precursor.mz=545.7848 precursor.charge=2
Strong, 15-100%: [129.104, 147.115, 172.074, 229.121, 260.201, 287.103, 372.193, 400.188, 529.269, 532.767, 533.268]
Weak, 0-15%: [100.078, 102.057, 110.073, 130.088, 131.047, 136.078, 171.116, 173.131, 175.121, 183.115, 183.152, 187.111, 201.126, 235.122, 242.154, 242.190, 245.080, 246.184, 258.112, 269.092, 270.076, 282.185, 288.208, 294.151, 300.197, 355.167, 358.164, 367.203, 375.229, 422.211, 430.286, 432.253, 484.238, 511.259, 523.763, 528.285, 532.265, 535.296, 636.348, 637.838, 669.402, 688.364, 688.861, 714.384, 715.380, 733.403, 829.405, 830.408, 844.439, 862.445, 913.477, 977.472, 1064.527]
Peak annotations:
m/z 147.115: y1
m/z 294.151: y2
m/z 422.211: y3
m/z 535.296: y4
m/z 636.348: y5
m/z 733.403: y6
m/z 367.203: y6^2
m/z 862.445: y7
m/z 977.472: y8
m/z 229.121: b2
m/z 358.164: b3
m/z 129.104: y1-H2O
m/z 130.088: y1-NH3
m/z 669.402: y6-CH4SO
m/z 715.380: y6-H2O
m/z 844.439: y7-H2O
m/z 913.477: y8-CH4SO
m/z 201.126: a2
m/z 102.057: imm E
Assignment: IDEPTLQM(+15.99)K (99%)
Molecular formula: C46H79N11O17S | Calculated monoisotopic mass: 1089.5376 Da | Mass error: +16.0 ppm | Matched intensity: 21% | Bond coverage: 8 of 8 | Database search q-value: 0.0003 | Measured neutral mass: 1089.555 Da

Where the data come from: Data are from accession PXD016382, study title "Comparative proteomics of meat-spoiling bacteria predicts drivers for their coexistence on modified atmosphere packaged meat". Sample details: material: bacterial cells; medium: meat simulation medium; time: exponential growth phase. Proteins were cut into peptides with trypsin. Tandem mass spectra were obtained on Q Exactive HF-X by means of HCD fragmentation.